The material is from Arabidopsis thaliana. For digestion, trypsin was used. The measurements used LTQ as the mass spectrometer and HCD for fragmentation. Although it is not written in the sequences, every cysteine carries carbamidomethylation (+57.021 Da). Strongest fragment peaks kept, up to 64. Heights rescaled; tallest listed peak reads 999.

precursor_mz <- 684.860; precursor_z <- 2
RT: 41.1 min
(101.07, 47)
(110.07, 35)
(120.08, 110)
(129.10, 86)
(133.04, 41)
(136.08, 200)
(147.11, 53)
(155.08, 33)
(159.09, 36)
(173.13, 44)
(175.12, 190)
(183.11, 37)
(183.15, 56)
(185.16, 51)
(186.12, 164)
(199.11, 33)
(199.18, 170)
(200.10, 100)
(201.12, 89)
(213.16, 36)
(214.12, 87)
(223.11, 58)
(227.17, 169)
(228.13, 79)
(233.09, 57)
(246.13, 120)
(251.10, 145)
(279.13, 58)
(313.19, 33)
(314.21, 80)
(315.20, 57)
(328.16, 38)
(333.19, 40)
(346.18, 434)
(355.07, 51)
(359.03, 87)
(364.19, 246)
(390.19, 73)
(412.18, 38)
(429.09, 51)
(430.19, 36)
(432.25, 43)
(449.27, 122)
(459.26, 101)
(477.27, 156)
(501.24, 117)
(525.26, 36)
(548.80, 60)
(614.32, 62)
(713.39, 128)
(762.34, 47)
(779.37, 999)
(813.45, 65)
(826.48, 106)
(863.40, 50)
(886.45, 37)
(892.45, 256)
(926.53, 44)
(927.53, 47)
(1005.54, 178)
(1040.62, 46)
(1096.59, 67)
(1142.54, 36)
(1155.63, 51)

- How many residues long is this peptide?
  11 residues long.

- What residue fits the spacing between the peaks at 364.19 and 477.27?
  The match is leucine or isoleucine (L/I): gap 113.08, residue mass 113.08.

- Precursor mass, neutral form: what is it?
  1367.705 Da. Working: subtract the proton mass 1.00728 from the m/z, then multiply by 2.

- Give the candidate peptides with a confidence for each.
  1) YSIIIPTYNER - firm, 98%

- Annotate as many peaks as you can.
  175.12	y1
779.37	y6
390.19	y6^2+
892.45	y7
1005.54	y8
251.10	b2
364.19	b3
477.27	b4
762.34	y6-NH3
233.09	b2-H2O
346.18	b3-H2O
459.26	b4-H2O
223.11	a2
449.27	a4
173.13	int SI-CO
183.11	int SI-H2O
199.11	int PT
199.18	int II-CO
201.12	int SI
227.17	int II
314.21	int SII
136.08	imm(Y)
Another precursor seems to contribute: NVDTLIVIPNDR/2 at m/z 684.88, with b2 214.12, y4 501.24, y5 614.32, y6 713.39, y7 826.48, y10 1155.63